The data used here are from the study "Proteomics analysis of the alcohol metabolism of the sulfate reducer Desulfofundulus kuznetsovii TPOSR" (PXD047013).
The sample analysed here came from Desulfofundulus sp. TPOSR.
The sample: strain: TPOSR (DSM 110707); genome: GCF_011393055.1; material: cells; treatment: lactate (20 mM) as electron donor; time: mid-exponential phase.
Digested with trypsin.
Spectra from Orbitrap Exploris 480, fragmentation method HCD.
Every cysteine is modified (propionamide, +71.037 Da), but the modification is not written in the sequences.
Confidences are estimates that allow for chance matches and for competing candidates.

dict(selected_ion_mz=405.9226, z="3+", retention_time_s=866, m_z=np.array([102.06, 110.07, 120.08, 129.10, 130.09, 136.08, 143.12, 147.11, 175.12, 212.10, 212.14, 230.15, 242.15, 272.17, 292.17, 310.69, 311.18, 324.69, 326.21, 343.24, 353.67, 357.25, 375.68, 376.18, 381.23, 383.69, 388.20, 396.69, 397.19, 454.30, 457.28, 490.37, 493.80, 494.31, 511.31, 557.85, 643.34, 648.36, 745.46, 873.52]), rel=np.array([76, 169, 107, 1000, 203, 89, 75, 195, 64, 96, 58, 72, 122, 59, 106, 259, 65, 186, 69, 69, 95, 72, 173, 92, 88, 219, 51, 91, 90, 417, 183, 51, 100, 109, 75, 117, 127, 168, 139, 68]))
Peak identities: 147.11 [y1+ +K]; 357.25 [y3+ +PI]; 454.30 [y4+ +P]; 745.46 [y6+ +YK]; 873.52 [y7+ +Q]; 493.80 [y8++ +L]; 557.85 [y9++ +K]; 230.15 [b2+ +TK]; 343.24 [b3+ +L]; 129.10 [y1-H2O+]; 130.09 [y1-NH3+]; 212.14 [b2-H2O+]; 136.08 [Imm-Y]; 494.31 [y8++ isotope]
Interpretation: TKLQYKPPIK
Confidence in the match: 99%
Modified residues: none | Monoisotopic mass: 1214.7387 Da | Backbone bonds with an ion: 7 of 9 | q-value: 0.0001 | From protein: Uncharacterized protein (SAMN02745219_01085, A0A1M6E0V1) | Observed mass: 1214.746 Da